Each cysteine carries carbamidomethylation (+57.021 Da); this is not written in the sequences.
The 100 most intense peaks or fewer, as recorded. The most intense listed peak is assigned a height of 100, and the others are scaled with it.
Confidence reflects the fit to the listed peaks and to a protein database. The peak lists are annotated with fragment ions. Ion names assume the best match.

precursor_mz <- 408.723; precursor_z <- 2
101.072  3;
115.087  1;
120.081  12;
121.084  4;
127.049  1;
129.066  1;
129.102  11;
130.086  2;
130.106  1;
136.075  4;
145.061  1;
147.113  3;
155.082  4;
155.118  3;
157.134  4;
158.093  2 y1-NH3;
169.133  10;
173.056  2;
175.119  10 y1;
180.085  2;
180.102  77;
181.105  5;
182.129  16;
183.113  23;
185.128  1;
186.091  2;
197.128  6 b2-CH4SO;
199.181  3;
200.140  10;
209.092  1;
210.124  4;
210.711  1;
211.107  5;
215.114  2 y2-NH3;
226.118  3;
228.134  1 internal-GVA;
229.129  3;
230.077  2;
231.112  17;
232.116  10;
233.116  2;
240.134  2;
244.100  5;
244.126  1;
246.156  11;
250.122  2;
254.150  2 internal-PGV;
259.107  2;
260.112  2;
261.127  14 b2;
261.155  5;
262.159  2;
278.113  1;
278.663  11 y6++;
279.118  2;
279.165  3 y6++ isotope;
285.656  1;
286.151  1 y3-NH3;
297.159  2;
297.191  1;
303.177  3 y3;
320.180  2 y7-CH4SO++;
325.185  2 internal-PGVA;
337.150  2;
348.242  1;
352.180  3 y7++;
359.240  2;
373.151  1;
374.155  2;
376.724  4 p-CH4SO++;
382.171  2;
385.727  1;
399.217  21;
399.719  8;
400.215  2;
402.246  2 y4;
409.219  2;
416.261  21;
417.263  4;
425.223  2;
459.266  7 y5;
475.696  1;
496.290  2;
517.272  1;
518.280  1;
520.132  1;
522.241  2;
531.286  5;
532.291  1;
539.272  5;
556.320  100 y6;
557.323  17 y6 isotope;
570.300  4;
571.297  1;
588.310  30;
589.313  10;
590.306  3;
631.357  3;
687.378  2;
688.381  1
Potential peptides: {"LM(+15.99)PGVAGR": "secure, 99%"}
Modifications: oxidation on M2 | Chemical formula: C34H61N11O10S | Calculated monoisotopic mass: 815.4324 Da | Bonds covered: 6 of 7 | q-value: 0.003 | Taxon: Marchantia polymorpha | Precursor neutral mass: 815.431 Da

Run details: Organism of origin: Marchantia polymorpha. Conditions of this sample: run type: fraction series; material: thallus with rhizoids; pooled conditions: Tak-1, Tak-2, Mpfer-1, Mpmri-1; extract: strong cation exchange fractionation; fraction: SCX fraction 6. Digestion enzyme: trypsin. Data were collected with HCD fragmentation on Q Exactive Plus.